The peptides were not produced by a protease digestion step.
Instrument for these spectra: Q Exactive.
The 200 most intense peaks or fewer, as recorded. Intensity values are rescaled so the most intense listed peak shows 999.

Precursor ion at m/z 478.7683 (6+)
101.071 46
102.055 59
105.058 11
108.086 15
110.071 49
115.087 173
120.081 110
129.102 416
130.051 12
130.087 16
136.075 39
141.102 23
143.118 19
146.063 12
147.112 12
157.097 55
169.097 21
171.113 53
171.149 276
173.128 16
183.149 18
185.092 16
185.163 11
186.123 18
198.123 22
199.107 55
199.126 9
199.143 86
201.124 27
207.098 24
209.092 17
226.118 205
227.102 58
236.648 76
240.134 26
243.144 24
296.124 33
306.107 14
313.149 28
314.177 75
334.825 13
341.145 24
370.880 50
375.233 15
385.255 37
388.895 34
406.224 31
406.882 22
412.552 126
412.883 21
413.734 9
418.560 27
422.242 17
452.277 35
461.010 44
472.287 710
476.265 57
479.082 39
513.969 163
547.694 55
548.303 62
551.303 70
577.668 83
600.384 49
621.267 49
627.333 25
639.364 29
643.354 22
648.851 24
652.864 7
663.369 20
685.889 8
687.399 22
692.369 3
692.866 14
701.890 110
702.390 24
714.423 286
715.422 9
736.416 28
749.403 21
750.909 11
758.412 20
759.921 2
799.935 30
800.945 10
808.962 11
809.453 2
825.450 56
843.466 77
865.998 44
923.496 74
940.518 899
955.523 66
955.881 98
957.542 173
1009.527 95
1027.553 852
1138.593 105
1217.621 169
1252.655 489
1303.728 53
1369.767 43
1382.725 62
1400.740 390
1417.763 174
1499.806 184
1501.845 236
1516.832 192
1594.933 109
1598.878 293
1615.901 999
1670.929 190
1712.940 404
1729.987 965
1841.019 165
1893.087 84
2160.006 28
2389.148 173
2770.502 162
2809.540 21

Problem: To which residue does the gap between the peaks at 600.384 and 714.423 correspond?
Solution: Between the peaks lies a gap of 114.039, matching asparagine (N), for which the residue mass is 114.043.

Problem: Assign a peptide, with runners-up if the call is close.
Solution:
1. VVFIRMRKDKVENPQSPENKPLRS (near certain, 99%)

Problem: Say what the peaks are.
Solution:
* 101.071 = Q immonium
* 102.055 = E immonium
* 120.081 = F immonium
* 157.097 = int SP-CO
* 171.149 = a2
* 185.092 = int SP
* 198.123 = int PQ-CO
* 199.107 = int PE-CO
* 199.143 = b2
* 209.092 = int PE-H2O
* 226.118 = int PQ
* 227.102 = int PE
* 236.648 = y4^2+
* 243.144 = int NK
* 313.149 = int PQS
* 314.177 = y8^3+
* 341.145 = int ENP
* 375.233 = y3
* 422.242 = y7^2+
* 472.287 = y4
* 548.303 = int FIRM
* 600.384 = y5
* 643.354 = b16^3+
* 714.423 = y6
* 715.422 = y6 iso1
* 799.935 = b13-NH3^2+
* 825.450 = y7-H2O
* 843.466 = y7
* 923.496 = y23^3+
* 940.518 = y8
* 955.523 = b16-H2O^2+
* 1009.527 = y9-H2O
* 1027.553 = y9
* 1138.593 = y10-NH3
* 1252.655 = y11
* 1303.728 = b22^2+
* 1501.845 = b12
* 1598.878 = b13-NH3
* 1615.901 = b13
* 1712.940 = b14
* 1841.019 = b15

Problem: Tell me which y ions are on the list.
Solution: y3, y4, y5, y6, y7, y8, y9, y11 and y23.